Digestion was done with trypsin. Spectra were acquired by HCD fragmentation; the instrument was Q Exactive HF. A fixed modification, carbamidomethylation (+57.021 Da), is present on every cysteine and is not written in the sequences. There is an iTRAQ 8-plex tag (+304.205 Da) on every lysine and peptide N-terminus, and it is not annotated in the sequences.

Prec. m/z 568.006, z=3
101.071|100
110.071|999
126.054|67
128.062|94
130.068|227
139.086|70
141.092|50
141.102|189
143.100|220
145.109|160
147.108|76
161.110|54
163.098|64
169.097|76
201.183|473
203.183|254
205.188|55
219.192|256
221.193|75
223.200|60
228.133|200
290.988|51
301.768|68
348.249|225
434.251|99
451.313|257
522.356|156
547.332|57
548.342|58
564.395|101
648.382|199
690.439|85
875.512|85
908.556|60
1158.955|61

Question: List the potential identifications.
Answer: EITVQHPAAK
How sure: almost certain

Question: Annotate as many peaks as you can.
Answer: imm Q at 101.071, imm H at 110.071, b1 at 434.251, y1 at 451.313, y2 at 522.356, b2 at 547.332, b3 at 648.382, y4 at 690.439, b5 at 875.512

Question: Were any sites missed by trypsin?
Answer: No.